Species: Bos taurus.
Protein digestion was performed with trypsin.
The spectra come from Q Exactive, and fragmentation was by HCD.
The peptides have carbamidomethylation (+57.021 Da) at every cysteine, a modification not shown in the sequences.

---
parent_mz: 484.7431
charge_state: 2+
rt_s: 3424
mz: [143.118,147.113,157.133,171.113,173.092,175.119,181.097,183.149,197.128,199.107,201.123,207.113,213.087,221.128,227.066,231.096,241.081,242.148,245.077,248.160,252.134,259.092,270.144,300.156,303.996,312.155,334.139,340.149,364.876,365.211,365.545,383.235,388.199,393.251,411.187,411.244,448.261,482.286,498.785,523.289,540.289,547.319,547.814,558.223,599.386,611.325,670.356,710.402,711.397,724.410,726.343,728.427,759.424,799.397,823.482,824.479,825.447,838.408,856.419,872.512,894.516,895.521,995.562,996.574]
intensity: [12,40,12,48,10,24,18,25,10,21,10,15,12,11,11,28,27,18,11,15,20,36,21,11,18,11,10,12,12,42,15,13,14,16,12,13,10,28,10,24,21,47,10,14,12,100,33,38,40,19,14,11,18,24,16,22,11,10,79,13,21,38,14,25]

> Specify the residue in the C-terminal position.
K = lysine.

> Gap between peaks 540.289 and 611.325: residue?
For a gap of 71.036, the match is alanine (A), with residue mass 71.037.

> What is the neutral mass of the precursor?
The value is 967.472 Da, the product of (m/z − 1.00728) and 2.

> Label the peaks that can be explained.
147.113 [y_1 +K], 393.251 [y_3 +FV], 540.289 [y_4 +M[Oxidation]], 611.325 [y_5 +A], 724.410 [y_6 +L], 245.077 [b_2 +ED], 227.066 [b_2-H2O], 340.149 [b_3-H2O], 411.187 [b_4-H2O], 558.223 [b_5-H2O]

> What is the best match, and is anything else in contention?
EDLAM[Oxidation]FVK
Confidence: very strong
Probably co-isolated: EEVPTALVEAHVR, 3+, precursor 483.93. Ions: 175.119 [y_1], 259.092 [b_2], 482.286 [y_4], 710.402 [y_6], 823.482 [y_7], 894.516 [y_8], 995.562 [y_9]